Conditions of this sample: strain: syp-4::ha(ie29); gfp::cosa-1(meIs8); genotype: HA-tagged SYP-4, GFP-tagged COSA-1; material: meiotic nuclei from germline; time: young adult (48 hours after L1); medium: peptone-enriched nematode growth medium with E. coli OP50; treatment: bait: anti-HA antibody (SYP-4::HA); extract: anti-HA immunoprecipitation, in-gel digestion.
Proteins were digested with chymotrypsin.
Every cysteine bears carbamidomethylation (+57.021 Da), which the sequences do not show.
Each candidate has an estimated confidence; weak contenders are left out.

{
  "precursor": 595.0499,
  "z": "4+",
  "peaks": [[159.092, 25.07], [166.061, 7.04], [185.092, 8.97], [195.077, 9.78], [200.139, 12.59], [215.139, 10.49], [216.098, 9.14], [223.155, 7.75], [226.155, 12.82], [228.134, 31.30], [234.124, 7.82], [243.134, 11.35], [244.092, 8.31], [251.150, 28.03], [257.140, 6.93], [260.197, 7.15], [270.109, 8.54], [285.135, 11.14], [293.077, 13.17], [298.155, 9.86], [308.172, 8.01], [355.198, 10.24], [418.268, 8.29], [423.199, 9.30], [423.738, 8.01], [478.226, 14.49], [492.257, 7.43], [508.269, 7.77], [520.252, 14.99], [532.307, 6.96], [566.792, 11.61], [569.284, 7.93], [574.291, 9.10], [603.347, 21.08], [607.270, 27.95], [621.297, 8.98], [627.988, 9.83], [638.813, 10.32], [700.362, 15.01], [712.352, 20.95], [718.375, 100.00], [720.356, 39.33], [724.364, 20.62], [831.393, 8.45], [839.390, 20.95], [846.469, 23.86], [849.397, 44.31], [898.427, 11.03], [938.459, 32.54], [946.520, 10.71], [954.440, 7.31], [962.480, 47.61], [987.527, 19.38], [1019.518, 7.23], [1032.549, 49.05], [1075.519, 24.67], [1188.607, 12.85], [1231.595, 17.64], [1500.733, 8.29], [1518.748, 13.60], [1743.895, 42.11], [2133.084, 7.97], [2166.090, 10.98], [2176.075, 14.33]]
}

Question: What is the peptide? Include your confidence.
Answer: NPDGIHPKELEDWKDANGTIK
Probability correct: 99%

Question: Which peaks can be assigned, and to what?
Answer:
159.092: imm(W)
195.077: b2-NH3
260.197: y2
270.109: internal PDG
308.172: internal GIH
355.198: internal PKE
418.268: y4
423.199: internal DGIH
423.738: y8^2
492.257: internal HPKE
508.269: y9-NH3^2
520.252: internal PDGIH
532.307: y5
574.291: y10^2
603.347: y6
638.813: y11^2
700.362: y7-H2O
712.352: internal PKELED
718.375: y7
846.469: y8
1032.549: y9
1500.733: y13-H2O
1518.748: y13
1743.895: y15
2166.090: y19

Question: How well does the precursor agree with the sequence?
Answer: -0.2 ppm, based on a calculated m/z of 595.0500.

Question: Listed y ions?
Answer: y2, y4, y5, y6, y7, y8, y9, y10, y11, y13, y15 and y19.

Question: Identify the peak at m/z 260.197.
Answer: The peak at m/z 260.197 comes from y2, that is, the last 2 residues (IK), charge 1+.